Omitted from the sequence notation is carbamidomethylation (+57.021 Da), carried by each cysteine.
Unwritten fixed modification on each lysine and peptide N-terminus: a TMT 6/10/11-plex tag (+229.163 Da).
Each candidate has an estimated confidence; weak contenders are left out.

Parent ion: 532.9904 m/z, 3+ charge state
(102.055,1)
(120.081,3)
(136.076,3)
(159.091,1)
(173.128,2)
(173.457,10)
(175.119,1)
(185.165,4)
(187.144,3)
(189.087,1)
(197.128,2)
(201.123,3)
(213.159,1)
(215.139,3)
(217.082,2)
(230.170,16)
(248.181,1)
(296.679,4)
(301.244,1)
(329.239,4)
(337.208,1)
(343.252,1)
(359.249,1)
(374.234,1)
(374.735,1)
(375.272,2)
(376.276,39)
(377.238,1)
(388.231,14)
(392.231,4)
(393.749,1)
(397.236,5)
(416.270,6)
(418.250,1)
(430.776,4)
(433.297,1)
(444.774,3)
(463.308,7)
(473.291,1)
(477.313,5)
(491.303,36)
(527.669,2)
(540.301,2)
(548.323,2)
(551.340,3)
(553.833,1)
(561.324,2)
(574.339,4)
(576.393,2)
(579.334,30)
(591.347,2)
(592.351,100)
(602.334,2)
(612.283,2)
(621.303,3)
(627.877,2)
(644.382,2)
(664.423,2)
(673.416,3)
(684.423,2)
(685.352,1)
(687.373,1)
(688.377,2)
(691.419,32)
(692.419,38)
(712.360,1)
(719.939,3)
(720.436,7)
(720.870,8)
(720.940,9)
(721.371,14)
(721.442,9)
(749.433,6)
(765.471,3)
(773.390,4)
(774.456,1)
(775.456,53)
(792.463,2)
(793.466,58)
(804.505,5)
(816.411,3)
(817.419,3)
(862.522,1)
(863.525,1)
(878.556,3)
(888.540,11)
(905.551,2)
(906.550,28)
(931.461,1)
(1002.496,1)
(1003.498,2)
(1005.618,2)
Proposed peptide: VSYLTLVTDK, probability 99%
Error: -2.9 ppm; Intensity explained: 74%; Bond coverage: 9 of 9; Protein match: Autophagy protein 5 (ATG5, Q9H1Y0)
Peak labels: 376.276 y1 +K, 491.303 y2 +D, 592.351 y3 +T, 296.679 y3++, 691.419 y4 +V, 804.505 y5 +L, 905.551 y6 +T, 591.347 y8++ +YL, 329.239 b1 +V, 416.270 b2 +S, 579.334 b3 +Y, 692.419 b4 +L, 793.466 b5 +T, 906.550 b6 +L, 1005.618 b7 +V, 359.249 y1-NH3, 473.291 y2-H2O, 574.339 y3-H2O, 337.208 y4-H2O++, 393.749 y5-H2O++, 561.324 b3-H2O, 775.456 b5-H2O, 888.540 b6-H2O, 301.244 a1, 551.340 a3, 664.423 a4, 765.471 a5, 878.556 a6, 173.128 int(VT-CO), 185.165 int(LV-CO), 187.144 int(LT-CO), 189.087 int(TD-CO), 197.128 int(LT-H2O), 201.123 int(VT), 213.159 int(LV), 215.139 int(LT), 217.082 int(TD), 136.076 imm Y, 230.170 whole tag

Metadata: The sample analysed here came from Homo sapiens. Sample details: material: sperm from semen; clinical group: normal. The sample was digested using trypsin. Recorded with HCD fragmentation (instrument: Orbitrap Fusion).